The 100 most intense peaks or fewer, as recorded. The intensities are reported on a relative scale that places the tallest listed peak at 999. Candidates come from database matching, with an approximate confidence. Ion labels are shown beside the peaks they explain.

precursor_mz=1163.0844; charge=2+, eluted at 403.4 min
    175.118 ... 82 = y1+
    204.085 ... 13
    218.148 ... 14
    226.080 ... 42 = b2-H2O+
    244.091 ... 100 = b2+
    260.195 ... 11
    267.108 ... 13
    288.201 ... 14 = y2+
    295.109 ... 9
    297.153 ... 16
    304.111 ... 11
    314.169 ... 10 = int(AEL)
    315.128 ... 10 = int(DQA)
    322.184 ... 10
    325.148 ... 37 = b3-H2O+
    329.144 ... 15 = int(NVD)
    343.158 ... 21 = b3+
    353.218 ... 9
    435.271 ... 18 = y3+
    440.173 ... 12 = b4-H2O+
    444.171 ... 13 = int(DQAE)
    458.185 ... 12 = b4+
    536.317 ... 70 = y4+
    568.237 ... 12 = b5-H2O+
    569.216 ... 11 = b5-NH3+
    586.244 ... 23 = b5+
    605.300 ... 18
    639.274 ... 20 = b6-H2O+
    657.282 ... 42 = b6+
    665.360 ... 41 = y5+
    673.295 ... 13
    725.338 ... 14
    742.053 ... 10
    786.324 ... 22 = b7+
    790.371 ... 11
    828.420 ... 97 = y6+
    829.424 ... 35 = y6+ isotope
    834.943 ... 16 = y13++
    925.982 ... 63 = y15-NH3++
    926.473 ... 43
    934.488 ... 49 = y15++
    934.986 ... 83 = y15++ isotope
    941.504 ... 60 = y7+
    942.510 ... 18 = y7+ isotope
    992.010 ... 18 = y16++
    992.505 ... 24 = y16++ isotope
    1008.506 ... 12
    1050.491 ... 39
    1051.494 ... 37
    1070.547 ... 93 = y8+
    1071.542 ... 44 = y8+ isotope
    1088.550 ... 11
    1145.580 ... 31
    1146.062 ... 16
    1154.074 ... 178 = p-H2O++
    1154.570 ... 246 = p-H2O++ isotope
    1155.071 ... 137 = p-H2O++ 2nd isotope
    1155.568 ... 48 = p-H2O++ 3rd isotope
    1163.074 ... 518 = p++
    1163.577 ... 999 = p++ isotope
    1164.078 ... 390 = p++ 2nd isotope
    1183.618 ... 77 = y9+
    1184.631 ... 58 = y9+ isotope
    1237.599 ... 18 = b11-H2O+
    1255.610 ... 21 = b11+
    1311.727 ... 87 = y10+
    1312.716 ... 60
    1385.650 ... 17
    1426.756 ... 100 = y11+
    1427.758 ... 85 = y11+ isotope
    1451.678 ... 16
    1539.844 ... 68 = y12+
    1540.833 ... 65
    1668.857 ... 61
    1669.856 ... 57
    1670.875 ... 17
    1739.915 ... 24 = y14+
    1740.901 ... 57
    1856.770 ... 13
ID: ENVDQAELDKLEIYETFIR
Assignment confidence: 99%
Modified residues: none; Theoretical neutral mass: 2324.1536 Da; Intensity explained: 86%; Bond coverage: 17 of 18; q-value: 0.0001; Stretches of unproven order: E1-N2

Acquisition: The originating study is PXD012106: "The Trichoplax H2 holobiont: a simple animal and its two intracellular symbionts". Taxon: Trichoplax sp. H2. The sample: material: whole animals. Proteins were digested with trypsin. Fragmentation by HCD; spectra measured on Q Exactive.